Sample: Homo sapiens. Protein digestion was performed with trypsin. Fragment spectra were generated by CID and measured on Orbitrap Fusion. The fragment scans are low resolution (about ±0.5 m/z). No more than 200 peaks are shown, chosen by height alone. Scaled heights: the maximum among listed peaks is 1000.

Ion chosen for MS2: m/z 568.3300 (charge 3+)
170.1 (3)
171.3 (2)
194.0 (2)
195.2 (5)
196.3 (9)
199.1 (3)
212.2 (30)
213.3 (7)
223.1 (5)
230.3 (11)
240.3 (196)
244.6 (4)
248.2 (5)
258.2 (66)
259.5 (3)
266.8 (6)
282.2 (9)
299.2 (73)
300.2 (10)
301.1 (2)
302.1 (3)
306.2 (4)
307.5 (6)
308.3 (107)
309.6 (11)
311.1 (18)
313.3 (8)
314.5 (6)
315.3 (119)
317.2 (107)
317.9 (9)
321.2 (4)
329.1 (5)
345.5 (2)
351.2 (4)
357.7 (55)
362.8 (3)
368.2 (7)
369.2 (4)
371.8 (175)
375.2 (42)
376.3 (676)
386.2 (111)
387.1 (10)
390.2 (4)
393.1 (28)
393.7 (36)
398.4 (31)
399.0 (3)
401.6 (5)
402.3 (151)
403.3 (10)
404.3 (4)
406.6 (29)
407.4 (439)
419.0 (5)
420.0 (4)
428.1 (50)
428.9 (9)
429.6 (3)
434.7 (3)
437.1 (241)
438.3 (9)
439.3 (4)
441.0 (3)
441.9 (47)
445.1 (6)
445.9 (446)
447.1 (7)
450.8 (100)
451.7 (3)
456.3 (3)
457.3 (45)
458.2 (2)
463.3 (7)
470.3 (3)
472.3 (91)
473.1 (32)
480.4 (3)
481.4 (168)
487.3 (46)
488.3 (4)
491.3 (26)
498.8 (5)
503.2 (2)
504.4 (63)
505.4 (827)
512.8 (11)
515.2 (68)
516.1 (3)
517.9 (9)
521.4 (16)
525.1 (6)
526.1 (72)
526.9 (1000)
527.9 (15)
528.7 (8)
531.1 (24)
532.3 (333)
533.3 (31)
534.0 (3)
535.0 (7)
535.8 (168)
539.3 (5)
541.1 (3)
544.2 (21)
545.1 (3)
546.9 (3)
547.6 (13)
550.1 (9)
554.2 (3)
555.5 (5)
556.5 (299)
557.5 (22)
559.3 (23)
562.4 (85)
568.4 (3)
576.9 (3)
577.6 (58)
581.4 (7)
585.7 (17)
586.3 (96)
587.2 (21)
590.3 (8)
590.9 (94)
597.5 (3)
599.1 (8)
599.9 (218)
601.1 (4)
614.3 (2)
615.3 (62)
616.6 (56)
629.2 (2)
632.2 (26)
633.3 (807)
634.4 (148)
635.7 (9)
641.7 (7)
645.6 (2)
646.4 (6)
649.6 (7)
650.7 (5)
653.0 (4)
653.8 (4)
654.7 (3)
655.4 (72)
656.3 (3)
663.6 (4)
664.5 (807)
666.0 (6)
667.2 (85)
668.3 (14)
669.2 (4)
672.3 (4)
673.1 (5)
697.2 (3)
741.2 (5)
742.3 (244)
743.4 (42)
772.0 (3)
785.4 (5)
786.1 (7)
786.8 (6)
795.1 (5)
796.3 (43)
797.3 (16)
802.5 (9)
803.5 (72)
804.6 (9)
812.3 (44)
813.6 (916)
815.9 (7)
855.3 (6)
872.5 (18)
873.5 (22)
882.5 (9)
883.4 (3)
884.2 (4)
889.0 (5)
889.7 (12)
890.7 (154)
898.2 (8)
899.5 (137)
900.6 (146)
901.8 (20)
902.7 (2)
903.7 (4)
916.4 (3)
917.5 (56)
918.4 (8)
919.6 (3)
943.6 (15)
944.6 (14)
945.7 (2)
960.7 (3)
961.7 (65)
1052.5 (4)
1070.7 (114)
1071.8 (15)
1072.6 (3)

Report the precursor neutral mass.
In daltons, 1701.968, from (m/z − 1.00728) × 3.

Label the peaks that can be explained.
376.3: y1 | 505.4: y2 | 633.3: y3 | 803.5: y4 | 402.3: y4++ | 890.7: y5 | 445.9: y5++ | 961.7: y6 | 481.4: y6++ | 586.3: y8++ | 317.2: b1 | 532.3: b3 | 742.3: b5 | 371.8: b5++ | 813.6: b6 | 407.4: b6++ | 900.6: b7 | 450.8: b7++ | 1070.7: b8 | 535.8: b8++ | 599.9: b9++ | 664.5: b10++ | 487.3: y2-H2O | 472.3: y6-H2O++ | 386.2: b2-H2O | 526.9: b8-H2O++ | 590.9: b9-H2O++ | 504.4: a3 | 315.3: b4++ or y6-H2O+++ | 562.4: p-H2O+++ | 387.1: b2-H2O isotope | 488.3: y2-H2O isotope | 533.3: b3 isotope | 634.4: y3 isotope | 743.4: b5 isotope | 804.6: y4 isotope | 1071.8: b8 isotope

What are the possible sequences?
[+229.1629]-SSQPLASK[+42.0106]QEK[+229.1629], probability 99%

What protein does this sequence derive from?
High mobility group protein HMG-I/HMG-Y (HMGA1, P17096), residues 8 to 18.

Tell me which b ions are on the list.
b1, b3, b5, b6, b7, b8, b9 and b10.